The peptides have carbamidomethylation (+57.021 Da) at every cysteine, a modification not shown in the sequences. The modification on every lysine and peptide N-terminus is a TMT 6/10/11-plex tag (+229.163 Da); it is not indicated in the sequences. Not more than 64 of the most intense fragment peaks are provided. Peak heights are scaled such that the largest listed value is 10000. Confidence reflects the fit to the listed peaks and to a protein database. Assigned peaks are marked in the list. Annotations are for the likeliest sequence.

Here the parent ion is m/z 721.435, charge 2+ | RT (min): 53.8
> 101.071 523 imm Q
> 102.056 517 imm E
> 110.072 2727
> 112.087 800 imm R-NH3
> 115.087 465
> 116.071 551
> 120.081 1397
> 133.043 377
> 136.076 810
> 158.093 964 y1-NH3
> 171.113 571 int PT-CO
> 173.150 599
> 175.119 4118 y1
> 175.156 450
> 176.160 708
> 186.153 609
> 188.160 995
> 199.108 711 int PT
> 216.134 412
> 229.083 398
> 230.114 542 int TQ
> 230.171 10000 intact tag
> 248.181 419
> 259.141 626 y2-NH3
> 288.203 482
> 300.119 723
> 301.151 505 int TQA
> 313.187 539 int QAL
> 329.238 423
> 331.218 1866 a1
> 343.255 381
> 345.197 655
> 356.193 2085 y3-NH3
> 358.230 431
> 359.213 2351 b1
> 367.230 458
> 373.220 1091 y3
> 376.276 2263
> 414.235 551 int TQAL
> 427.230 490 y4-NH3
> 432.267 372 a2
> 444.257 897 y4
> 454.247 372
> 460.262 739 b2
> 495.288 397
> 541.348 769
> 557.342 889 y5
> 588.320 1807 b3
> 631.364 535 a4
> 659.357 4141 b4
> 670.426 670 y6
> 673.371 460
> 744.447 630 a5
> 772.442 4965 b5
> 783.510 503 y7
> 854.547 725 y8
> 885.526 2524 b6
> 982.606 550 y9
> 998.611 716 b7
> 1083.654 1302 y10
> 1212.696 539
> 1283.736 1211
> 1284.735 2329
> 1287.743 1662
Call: ETQALILAPTR
Confidence: 0.99
Formula: C61[13C]4H113N16[15N]O19
Intensity explained: 67%
Backbone bonds with an ion: 9 of 10
Observed mass: 1440.855 Da

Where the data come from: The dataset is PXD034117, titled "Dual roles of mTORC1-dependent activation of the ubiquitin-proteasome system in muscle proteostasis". Sample source (organism): Mus musculus. The sample: material: skeletal muscle. The protein sample was treated with trypsin for digestion. Source instrument: Q Exactive HF.